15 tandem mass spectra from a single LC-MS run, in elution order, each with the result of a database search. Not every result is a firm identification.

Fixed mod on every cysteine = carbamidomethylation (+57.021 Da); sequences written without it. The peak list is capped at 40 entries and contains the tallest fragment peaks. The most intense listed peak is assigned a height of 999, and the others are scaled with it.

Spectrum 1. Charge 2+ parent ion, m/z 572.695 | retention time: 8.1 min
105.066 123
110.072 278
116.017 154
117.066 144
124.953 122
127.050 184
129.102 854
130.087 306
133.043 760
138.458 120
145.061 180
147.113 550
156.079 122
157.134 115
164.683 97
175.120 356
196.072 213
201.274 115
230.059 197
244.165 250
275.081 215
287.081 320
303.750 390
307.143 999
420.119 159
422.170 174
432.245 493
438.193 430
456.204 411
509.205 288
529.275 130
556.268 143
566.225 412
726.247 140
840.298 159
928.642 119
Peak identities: 147.113 (y1); 307.143 (y2); 422.170 (y3); 509.205 (y4); 566.225 (y5); 726.247 (y6); 840.298 (y7); 145.061 (b2); 129.102 (y1-H2O); 130.087 (y1-NH3); 127.050 (b2-H2O); 287.081 (b3-H2O); 117.066 (a2); 420.119 (int(CGSD)); 133.043 (Imm-C(cam))
Top candidate: GSCNCGSDCK
Chance of being right: 99%
Share of listed intensity explained: 55% | Cleavages seen: 8 of 9

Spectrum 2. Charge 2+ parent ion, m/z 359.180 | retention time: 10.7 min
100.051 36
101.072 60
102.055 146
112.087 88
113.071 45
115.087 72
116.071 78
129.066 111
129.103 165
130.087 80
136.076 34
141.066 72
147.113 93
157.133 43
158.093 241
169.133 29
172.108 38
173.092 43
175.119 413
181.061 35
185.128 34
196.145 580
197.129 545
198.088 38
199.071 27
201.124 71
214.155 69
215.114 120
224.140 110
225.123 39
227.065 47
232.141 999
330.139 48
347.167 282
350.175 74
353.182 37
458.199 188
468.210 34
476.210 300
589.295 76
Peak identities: 175.119 (y1); 232.141 (y2); 347.167 (y3); 476.210 (y4); 185.128 (b2); 158.093 (y1-NH3); 215.114 (y2-NH3); 330.139 (y3-NH3); 458.199 (y4-H2O); 224.140 (b3-H2O); 353.182 (b4-H2O); 468.210 (b5-H2O); 157.133 (a2); 214.155 (a3); 350.175 (parent-H2O^2); 102.055 (Imm-E); 112.087 (Imm-R-NH3)
Top candidate: AIGEDGR
Chance of being right: 85%
Share of listed intensity explained: 57% | Cleavages seen: 5 of 6

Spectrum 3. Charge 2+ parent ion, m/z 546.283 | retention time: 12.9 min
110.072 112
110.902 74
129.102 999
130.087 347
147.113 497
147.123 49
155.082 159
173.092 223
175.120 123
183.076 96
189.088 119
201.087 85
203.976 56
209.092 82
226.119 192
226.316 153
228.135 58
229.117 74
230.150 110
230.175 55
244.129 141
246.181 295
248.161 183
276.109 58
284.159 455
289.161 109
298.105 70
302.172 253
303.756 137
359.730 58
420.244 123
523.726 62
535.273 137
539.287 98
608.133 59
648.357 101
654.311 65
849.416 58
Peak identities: 147.113 (y1); 248.161 (y2); 420.244 (y4); 535.273 (y5); 648.357 (y6); 201.087 (b2); 129.102 (y1-H2O); 130.087 (y1-NH3); 230.150 (y2-H2O); 183.076 (b2-H2O); 298.105 (b3-H2O); 539.287 (b5-H2O); 654.311 (b6-H2O); 173.092 (a2)
Top candidate: EADKIDATTK
Chance of being right: 98%
Share of listed intensity explained: 51% | Cleavages seen: 6 of 9

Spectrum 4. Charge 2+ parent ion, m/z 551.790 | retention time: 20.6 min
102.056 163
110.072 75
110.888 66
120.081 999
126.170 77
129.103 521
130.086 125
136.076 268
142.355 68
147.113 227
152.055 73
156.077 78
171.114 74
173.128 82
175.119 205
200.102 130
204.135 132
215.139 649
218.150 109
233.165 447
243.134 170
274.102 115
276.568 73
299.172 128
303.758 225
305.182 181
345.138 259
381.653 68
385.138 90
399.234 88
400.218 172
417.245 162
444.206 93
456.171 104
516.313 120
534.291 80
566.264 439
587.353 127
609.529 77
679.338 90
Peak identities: 147.113 (y1); 218.150 (y2); 417.245 (y4); 516.313 (y5); 587.353 (y6); 243.134 (b2); 129.103 (y1-H2O); 130.086 (y1-NH3); 399.234 (y4-H2O); 400.218 (y4-NH3); 215.139 (a2); 274.102 (int(DSA)); 299.172 (int(AVQ)); 345.138 (int(DSAA)); 102.056 (Imm-E)
Top candidate: LEDSAAVQAAK
Chance of being right: 95%
Share of listed intensity explained: 42% | Cleavages seen: 6 of 10

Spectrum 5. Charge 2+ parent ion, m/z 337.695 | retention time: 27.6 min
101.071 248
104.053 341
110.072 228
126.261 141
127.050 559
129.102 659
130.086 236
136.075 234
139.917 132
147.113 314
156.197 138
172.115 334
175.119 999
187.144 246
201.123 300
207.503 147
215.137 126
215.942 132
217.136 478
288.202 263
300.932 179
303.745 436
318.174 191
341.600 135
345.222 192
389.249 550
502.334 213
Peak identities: no assignments
Top candidate: not identified

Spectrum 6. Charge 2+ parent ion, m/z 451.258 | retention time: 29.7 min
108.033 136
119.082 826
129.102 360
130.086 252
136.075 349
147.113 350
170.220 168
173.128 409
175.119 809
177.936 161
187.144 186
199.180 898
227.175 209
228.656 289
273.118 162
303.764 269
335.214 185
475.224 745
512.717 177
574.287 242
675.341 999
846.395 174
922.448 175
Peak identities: 175.119 (y1); 475.224 (y4); 574.287 (y5); 675.341 (y6); 227.175 (b2); 273.118 (y2-NH3); 199.180 (a2)
Top candidate: LLTVGQDR
Chance of being right: 85%
Share of listed intensity explained: 48% | Cleavages seen: 4 of 7

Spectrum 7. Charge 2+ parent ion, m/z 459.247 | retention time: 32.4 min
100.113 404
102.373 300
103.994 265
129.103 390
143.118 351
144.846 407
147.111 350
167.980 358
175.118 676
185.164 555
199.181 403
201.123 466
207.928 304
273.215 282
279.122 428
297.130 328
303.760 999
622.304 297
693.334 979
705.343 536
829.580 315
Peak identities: no assignments
Top candidate: no confident match

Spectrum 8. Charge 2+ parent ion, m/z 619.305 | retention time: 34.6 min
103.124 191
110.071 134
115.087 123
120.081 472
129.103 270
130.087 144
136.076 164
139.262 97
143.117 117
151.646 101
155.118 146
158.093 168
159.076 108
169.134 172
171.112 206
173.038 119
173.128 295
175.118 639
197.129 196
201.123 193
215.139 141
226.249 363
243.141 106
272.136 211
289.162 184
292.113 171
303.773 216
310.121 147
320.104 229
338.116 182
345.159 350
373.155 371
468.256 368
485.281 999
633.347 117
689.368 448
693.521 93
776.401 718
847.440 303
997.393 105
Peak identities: no assignments
Top candidate: no reliable match

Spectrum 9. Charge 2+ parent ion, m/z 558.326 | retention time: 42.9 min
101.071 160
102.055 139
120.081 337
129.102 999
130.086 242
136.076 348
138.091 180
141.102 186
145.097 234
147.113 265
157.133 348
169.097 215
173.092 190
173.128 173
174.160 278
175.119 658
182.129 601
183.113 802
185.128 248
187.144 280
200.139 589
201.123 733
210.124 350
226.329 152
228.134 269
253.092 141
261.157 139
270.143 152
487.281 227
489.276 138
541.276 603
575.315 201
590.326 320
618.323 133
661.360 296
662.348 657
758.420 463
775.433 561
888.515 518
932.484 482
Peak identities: 175.119 (y1); 575.315 (y5); 662.348 (y6); 775.433 (y7); 888.515 (y8); 228.134 (b2); 210.124 (b2-H2O); 101.071 (a1); 200.139 (a2); 102.055 (Imm-E)
Top candidate: QVILSSALER
Chance of being right: 90%
Share of listed intensity explained: 29% | Cleavages seen: 5 of 9

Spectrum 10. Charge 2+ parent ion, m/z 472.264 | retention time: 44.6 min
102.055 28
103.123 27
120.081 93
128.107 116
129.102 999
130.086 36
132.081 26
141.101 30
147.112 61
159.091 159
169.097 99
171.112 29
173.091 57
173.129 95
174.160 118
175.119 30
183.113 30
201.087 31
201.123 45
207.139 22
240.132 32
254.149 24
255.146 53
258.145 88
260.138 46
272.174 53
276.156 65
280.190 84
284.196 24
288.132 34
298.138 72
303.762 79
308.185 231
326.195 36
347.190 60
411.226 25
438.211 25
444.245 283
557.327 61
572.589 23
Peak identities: 147.112 (y1); 276.156 (y2); 347.190 (y3); 444.245 (y4); 557.327 (y5); 201.123 (b2); 129.102 (y1-H2O); 130.086 (y1-NH3); 258.145 (y2-H2O); 183.113 (b2-H2O); 173.129 (a2); 298.138 (int(PAE)); 411.226 (int(LPAE)); 102.055 (Imm-E); 159.091 (Imm-W)
Top candidate: VTWLPAEK
Chance of being right: 95%
Share of listed intensity explained: 60% | Cleavages seen: 6 of 7

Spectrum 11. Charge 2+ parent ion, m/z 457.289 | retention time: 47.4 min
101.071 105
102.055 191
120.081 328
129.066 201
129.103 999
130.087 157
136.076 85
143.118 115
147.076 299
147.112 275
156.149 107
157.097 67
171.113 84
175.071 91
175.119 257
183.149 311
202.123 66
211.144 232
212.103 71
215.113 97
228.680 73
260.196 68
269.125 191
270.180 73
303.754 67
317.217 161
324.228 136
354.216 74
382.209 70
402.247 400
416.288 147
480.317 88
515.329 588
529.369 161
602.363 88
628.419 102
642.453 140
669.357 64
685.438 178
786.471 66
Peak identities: 147.112 (y1); 260.196 (y2); 317.217 (y3); 416.288 (y4); 529.369 (y5); 642.453 (y6); 175.071 (b2); 129.103 (y1-H2O); 130.087 (y1-NH3); 147.076 (a2); 270.180 (int(LVG)); 324.228 (int(PLL)); 480.317 (int(PLLVG))
Top candidate: SSPLLVGIK
Chance of being right: 99%
Share of listed intensity explained: 40% | Cleavages seen: 7 of 8

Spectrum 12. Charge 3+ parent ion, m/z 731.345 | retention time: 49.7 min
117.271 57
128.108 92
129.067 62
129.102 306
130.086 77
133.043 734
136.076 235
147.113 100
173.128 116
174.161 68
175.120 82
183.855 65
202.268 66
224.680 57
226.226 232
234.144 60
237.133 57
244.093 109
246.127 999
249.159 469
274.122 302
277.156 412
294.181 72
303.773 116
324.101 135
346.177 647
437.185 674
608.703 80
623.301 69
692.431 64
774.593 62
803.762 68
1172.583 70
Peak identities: no assignments
Top candidate: unknown

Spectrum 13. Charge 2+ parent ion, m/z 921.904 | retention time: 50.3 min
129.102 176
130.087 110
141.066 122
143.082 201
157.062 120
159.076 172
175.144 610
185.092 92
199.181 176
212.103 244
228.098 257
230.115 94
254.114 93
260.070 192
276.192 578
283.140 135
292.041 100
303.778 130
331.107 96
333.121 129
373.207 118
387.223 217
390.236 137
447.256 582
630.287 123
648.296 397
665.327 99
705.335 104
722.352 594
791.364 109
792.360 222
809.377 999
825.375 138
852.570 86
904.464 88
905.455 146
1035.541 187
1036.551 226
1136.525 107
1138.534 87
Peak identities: no assignments
Top candidate: no reliable match

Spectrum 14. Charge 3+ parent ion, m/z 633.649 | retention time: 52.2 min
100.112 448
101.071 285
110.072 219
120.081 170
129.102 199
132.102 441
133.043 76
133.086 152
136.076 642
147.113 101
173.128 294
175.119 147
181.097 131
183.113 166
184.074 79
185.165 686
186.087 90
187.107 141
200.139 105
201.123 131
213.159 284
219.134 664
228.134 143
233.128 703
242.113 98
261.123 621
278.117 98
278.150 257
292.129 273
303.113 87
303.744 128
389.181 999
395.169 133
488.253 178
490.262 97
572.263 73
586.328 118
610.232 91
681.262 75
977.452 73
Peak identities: no assignments
Top candidate: no reliable match

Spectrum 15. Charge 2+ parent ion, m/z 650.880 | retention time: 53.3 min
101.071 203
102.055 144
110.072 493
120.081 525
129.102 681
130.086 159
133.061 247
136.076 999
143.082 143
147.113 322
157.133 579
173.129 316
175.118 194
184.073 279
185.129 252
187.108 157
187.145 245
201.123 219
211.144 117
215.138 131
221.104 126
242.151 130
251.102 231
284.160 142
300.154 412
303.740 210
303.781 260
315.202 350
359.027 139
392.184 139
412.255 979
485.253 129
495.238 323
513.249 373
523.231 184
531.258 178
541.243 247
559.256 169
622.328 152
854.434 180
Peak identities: 147.113 (y1); 315.202 (y3); 412.255 (y4); 185.129 (b2); 300.154 (b3); 129.102 (y1-H2O); 130.086 (y1-NH3); 201.123 (y2-NH3); 157.133 (a2); 392.184 (int(LDY)); 136.076 (Imm-Y)
Top candidate: ALDYLLSLPPAK
Chance of being right: 65%

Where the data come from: The biological source of the sample is Drosophila melanogaster. The sample: extract: affinity pull-down. Protease for the digest: trypsin. Which instrument and fragmentation? Q Exactive and HCD.